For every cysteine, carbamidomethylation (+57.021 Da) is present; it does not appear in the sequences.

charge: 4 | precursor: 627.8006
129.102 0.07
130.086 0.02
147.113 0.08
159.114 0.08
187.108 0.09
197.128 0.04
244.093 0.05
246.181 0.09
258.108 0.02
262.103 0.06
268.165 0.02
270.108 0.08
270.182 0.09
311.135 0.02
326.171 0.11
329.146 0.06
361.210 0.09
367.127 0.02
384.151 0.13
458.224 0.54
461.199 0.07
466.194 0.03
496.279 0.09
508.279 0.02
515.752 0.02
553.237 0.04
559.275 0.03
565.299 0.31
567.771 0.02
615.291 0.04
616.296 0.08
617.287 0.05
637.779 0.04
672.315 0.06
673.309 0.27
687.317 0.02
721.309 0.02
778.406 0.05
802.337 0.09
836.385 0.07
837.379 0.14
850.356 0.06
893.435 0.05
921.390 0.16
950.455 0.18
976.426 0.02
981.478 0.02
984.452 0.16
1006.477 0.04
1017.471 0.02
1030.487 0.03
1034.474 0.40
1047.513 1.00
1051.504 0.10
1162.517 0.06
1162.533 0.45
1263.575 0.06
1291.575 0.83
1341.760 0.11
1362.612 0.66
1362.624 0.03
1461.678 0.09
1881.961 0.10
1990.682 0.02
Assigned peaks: y1-H2O = 129.102 | y1-NH3 = 130.086 | y1 = 147.113 | a2 = 159.114 | b2 = 187.108 | VP internal = 197.128 | y2 = 246.181 | QE internal = 258.108 | AVP internal = 268.165 | PGD internal = 270.108 | QEA-H2O internal = 311.135 | QEA internal = 329.146 | y3 = 361.210 | PGDN internal = 384.151 | b8^2 = 461.199 | y4 = 508.279 | y5 = 565.299 | b11-NH3^2 = 637.779 | b6 = 721.309 | y7 = 778.406 | b7 = 850.356 | y8 = 893.435 | b8 = 921.390 | y9 = 950.455 | a9 = 1006.477 | y10-NH3 = 1030.487 | b9 = 1034.474 | y10 = 1047.513 | b10 = 1162.533 | a11 = 1263.575 | b11 = 1291.575 | b12 = 1362.612 | b13 = 1461.678
Top hit: SVEMHHEALQEAVPGDNVGFN(+0.98)VK, probability 0.99
Precursor error: -0.7 ppm
Bond coverage: 17 of 22
Neutral mass: 2507.173 Da

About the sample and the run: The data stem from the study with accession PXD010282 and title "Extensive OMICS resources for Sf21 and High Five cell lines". The study's record names Spodoptera frugiperda and Trichoplusia ni. Sample conditions: strain: High Five; material: cells; extract: tryptic peptides, high pH reversed-phase prefractionated; method: MaxQuant Andromeda peak list, HCD FTMS. The proteins were cleaved with trypsin. Fragment peaks have been charge-reduced to 1+ wherever their charge could be determined.